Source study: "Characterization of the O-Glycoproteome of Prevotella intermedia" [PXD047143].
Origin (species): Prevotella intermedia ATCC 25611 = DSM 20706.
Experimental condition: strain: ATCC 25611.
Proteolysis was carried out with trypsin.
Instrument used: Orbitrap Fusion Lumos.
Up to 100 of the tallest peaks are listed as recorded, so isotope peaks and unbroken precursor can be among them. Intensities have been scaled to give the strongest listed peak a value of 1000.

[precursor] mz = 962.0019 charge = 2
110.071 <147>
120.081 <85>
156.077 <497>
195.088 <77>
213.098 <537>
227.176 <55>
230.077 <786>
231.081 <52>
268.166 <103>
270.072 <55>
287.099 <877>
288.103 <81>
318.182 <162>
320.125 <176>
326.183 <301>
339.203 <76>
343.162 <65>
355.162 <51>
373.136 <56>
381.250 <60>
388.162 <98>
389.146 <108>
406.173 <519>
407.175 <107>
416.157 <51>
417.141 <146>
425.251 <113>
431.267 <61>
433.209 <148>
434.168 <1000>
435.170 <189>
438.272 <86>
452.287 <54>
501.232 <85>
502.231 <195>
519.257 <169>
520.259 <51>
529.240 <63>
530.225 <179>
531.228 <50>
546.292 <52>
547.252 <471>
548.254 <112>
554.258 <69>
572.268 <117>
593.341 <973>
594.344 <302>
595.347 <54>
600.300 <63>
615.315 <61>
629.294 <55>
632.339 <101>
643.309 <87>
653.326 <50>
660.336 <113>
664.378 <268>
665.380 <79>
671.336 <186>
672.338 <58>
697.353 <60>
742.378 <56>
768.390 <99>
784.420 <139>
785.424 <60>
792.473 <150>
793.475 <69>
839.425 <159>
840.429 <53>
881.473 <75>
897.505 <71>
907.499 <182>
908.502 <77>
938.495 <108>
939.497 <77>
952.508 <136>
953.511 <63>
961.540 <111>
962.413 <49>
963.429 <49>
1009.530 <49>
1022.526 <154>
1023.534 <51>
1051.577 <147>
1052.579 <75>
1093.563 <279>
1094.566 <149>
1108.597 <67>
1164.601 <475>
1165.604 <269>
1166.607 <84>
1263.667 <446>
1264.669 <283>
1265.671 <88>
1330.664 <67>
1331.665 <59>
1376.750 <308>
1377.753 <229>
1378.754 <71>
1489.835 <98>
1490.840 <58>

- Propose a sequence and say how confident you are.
  NDGFIIVAADDKAPAVLGH (0.99)

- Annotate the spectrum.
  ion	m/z
imm H	110.07
imm F	120.08
y1	156.08
y2-H2O	195.09
y2	213.10
internal II	227.18
b2	230.08
b2 isotope	231.08
internal PAV	268.17
b3-NH3	270.07
b3	287.10
b3 isotope	288.10
internal GFI	318.18
internal DGF	320.13
y3	326.18
internal APAV	339.20
internal AADD	373.14
internal PAVL	381.25
a4	406.17
a4 isotope	407.18
b4-H2O	416.16
b4-NH3	417.14
y4	425.25
internal GFII	431.27
internal DGFI	433.21
b4	434.17
b4 isotope	435.17
internal PAVLG	438.27
a5	519.26
a5 isotope	520.26
b5-H2O	529.24
b5-NH3	530.23
b5-NH3 isotope	531.23
b5	547.25
b5 isotope	548.25
y6	593.34
y6 isotope	594.34
y6 2nd isotope	595.35
y13++	632.34
b6-NH3	643.31
b6	660.34
y7	664.38
y7 isotope	665.38
b7-NH3	742.38
y8	792.47
y8 isotope	793.48
y9	907.50
y9 isotope	908.50
y10	1022.53
y10 isotope	1023.53
y11	1093.56
y11 isotope	1094.57
y12	1164.60
y12 isotope	1165.60
y12 2nd isotope	1166.61
y13	1263.67
y13 isotope	1264.67
y13 2nd isotope	1265.67
b13	1330.66
b13 isotope	1331.67
y14	1376.75
y14 isotope	1377.75
y14 2nd isotope	1378.75
y15	1489.84
y15 isotope	1490.84